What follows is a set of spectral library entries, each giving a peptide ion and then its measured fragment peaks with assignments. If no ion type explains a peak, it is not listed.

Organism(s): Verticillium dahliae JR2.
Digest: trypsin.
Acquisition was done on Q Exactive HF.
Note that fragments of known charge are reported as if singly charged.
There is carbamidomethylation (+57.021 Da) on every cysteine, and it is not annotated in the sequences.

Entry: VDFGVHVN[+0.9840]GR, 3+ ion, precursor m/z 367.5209
88.040   7 <immonium D>
110.072   43 <immonium H>
120.081   55 <immonium F>
145.061   9 <N[+0.9840]G-CO internal>
158.093   8 <y1-NH3>
173.055   6 <N[+0.9840]G internal>
175.119   21 <y1>
187.108   21 <a2>
205.098   8 <FG internal>
209.140   11 <VH-CO internal>
215.102   11 <b2>
232.140   72 <y2>
235.108   33 <DF-CO internal>
237.136   14 <VH internal>
263.103   17 <DF internal>
294.156   7 <GVH internal>
320.124   24 <DFG internal>
330.139   5 <y3-NH3>
347.167   49 <y3>
352.160   4 <HVN[+0.9840] internal>
441.222   5 <FGVH internal>
446.236   45 <y4>
501.250   7 <y9++>
583.295   100 <y5>
682.366   4 <y6>
739.385   20 <y7>
886.455   18 <y8>
983.463   3 <y9-H2O>
Confidence in the match: 0.99